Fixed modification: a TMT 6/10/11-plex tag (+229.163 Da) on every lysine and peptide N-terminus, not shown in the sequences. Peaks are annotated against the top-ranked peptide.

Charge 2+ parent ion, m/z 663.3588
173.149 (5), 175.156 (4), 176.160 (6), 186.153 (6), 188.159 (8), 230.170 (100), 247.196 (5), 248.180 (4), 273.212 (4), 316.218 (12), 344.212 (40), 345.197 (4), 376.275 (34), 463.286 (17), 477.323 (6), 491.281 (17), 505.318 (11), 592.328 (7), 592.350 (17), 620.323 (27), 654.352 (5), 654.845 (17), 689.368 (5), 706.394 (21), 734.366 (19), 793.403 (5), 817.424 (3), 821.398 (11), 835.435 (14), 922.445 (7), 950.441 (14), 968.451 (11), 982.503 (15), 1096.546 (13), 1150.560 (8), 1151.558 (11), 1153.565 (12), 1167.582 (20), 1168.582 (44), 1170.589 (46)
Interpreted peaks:
y1 +K 376.275
y2 +E 505.318
y3 +S 592.350
y4 +N 706.394
y5 +E 835.435
y6 +F 982.503
b1 +N 344.212
b2 +F 491.281
b3 +E 620.323
b4 +N 734.366
b5 +S 821.398
b6 +E 950.441
y4-17 689.368
y5-18 817.424
a1 316.218
a2 463.286
a3 592.328
a5 793.403
a6 922.445
p-18^2+ 654.352
p-17^2+ 654.845
whole tag 230.170
Best candidate: NFENSEK [99%]
Molecular formula: C52[13C]8H94N12[15N]2O19 | Share of listed intensity explained: 66% | Cleavages seen: 6 of 6 | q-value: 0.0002 | Observed mass: 1324.703 Da | Stretches of unproven order: none

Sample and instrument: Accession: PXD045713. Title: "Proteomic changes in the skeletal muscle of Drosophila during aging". Species sampled: Drosophila melanogaster. The sample: run type: fraction series; strain: w1118; material: thorax (skeletal muscle), male; mixed conditions: age 1 week and 8 weeks; fraction: 10. Proteolysis was carried out with trypsin. Instrument: Orbitrap Fusion (fragmentation by HCD).